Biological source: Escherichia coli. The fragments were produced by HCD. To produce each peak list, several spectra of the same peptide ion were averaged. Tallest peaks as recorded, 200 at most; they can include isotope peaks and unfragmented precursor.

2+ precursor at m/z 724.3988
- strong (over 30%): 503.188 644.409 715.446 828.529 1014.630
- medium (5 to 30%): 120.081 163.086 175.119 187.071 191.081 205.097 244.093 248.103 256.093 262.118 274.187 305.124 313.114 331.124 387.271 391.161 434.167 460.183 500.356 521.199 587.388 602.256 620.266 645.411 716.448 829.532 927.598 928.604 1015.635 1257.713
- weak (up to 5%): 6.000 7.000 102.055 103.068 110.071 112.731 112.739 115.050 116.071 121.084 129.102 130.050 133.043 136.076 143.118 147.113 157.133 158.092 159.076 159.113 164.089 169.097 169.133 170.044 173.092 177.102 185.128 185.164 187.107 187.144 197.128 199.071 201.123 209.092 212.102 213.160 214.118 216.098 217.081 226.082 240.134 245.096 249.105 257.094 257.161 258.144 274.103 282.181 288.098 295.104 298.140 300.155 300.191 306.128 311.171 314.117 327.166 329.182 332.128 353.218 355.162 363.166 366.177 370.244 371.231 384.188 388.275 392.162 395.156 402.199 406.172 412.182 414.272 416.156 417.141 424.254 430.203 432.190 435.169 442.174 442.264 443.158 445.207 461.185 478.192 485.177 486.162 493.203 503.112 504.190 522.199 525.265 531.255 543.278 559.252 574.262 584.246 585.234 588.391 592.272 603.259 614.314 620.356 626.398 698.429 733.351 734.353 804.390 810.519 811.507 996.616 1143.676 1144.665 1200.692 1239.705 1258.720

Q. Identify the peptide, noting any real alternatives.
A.
* [+43.0058]-FGGESVLAGSIIVR (prob. 0.99)

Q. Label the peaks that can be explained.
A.
- 175.119: y1
- 274.187: y2
- 387.271: y3
- 500.356: y4
- 587.388: y5
- 644.409: y6
- 715.446: y7
- 828.529: y8
- 927.598: y9
- 1014.630: y10
- 1143.676: y11
- 1200.692: y12
- 1257.713: y13
- 191.081: b1
- 248.103: b2
- 305.124: b3
- 434.167: b4
- 521.199: b5
- 620.266: b6
- 733.351: b7
- 804.390: b8
- 158.092: y1-NH3
- 257.161: y2-NH3
- 370.244: y3-NH3
- 626.398: y6-H2O
- 810.519: y8-H2O
- 811.507: y8-NH3
- 996.616: y10-H2O
- 1239.705: y13-H2O
- 620.356: y13-H2O²⁺
- 416.156: b4-H2O
- 503.188: b5-H2O
- 602.256: b6-H2O
- 163.086: a1
- 406.172: a4
- 493.203: a5
- 592.272: a6
- 115.050: internal-GG
- 157.133: internal-LA-CO
- 159.076: internal-GE-CO
- 159.113: internal-SV-CO
- 169.097: internal-SV-H2O
- 185.128: internal-LA
- 185.164: internal-VL-CO
- 187.071: internal-GE
- 187.107: internal-SV
- 199.071: internal-ES-H2O
- 201.123: internal-SI
- 213.160: internal-VL
- 216.098: internal-AGS
- 217.081: internal-ES
- 226.082: internal-GGE-H2O
- 240.134: internal-GSI-H2O
- 244.093: internal-GGE
- 256.093: internal-GES-H2O
- 258.144: internal-GSI
- 274.103: internal-GES
- 282.181: internal-SVL-H2O
- 300.191: internal-SVL
- 329.182: internal-LAGS
- 331.124: internal-GGES
- 371.231: internal-SVLA
- 102.055: immonium E
- 120.081: immonium F
- 121.084: immonium F isotope
- 164.089: a1 isotope
- 245.096: internal-GGE isotope
- 249.105: b2 isotope
- 257.094: internal-GES-H2O isotope
- 306.128: b3 isotope
- 332.128: internal-GGES isotope
- 388.275: y3 isotope
- 435.169: b4 isotope
- 504.190: b5-H2O isotope
- 522.199: b5 isotope
- 588.391: y5 isotope
- 603.259: b6-H2O isotope
- 645.411: y6 isotope
- 716.448: y7 isotope
- 734.353: b7 isotope
- 829.532: y8 isotope
- 928.604: y9 isotope
- 1015.635: y10 isotope
- 1144.665: y11 isotope
- 1258.720: y13 isotope